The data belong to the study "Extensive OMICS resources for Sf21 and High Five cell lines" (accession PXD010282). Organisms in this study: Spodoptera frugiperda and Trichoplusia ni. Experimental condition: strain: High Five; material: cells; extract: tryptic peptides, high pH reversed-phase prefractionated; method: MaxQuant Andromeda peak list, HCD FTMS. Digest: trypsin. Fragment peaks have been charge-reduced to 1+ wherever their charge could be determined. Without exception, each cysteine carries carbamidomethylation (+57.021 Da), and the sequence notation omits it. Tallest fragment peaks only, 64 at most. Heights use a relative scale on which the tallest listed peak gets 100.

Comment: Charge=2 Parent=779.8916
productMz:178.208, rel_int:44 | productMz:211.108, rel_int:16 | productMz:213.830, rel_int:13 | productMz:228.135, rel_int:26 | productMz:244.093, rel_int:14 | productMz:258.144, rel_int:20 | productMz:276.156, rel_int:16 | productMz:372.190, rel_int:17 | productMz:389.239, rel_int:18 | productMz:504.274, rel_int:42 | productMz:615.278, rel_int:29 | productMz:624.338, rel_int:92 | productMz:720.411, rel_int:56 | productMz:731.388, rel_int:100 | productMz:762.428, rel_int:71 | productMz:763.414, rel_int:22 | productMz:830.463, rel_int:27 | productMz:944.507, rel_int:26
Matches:
- (pyro)-QFLNENVGGIDIEK (0.99)
Modifications: cyclisation to pyroglutamate on the N-terminus
Molecular formula: C69H107N17O24
Error: +0.7 ppm
Matched intensity: 51%
Backbone bonds with an ion: 7 of 13
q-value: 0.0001
Stretches of unproven order: Q1-L3, N4-E5, G8-I10, E13-K14
Annotation:
mz,ion
731.388,y7
504.274,y4
615.278,b5
830.463,y8
228.135,internal LN
944.507,y9
258.144,y2-H2O
389.239,y3
372.190,b3
276.156,y2
244.093,internal NE